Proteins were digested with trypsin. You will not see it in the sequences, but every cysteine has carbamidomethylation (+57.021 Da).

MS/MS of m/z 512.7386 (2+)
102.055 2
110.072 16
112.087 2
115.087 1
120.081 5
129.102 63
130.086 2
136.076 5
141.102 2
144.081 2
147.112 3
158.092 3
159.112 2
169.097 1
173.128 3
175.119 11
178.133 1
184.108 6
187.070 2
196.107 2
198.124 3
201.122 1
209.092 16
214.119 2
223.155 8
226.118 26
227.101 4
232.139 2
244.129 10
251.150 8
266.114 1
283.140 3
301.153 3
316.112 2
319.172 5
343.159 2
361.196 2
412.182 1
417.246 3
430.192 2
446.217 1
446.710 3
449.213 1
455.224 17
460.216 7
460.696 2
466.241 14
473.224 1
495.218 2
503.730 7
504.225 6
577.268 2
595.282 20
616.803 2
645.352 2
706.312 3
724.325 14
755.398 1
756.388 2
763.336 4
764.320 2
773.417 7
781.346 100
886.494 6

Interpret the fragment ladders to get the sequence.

The neutral mass of the precursor (m/z 512.7386, 2+) is 1023.463 Da.

Start at 19.018 (water plus a proton) and follow the y series from the C-terminus:
y1 175.119: +156.101 = R
y2 232.139: +57.020 = G
y3 319.172: +87.033 = S
y4 466.241: +147.069 = F
y5 595.282: +129.041 = E
y6 724.325: +129.043 = E
y7 781.346: +57.021 = G
Last y ion to MH+: 243.12 = a mass that would fit D + K, or R + S

b ladder (N-terminus first), start = proton (1.007):
b2 244.129: +243.122 = a mass that would fit D + K, or R + S
b3 301.153: +57.024 = G
b4 430.192: +129.039 = E

These singly charged ions give only part of the sequence: <gap 243.122>GEEFSGR.

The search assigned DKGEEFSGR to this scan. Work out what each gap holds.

243.122 Da is DK, whose residues add up to 243.122.
Peptide mass: 1023.462 Da (calculated).

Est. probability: 99%
Interpreted peaks: 175.119 y1; 232.139 y2; 319.172 y3; 466.241 y4; 595.282 y5; 724.325 y6; 781.346 y7; 455.224 y8²⁺; 244.129 b2; 301.153 b3; 430.192 b4; 158.092 y1-NH3; 449.213 y4-NH3; 577.268 y5-H2O; 763.336 y7-H2O; 764.320 y7-NH3; 446.217 y8-H2O²⁺; 446.710 y8-NH3²⁺; 226.118 b2-H2O; 227.101 b2-NH3; 283.140 b3-H2O; 412.182 b4-H2O; 503.730 parent-H2O²⁺; 504.225 parent-NH3²⁺; 187.070 int GE; 316.112 int GEE; 102.055 imm(E); 112.087 imm(R-NH3); 120.081 imm(F)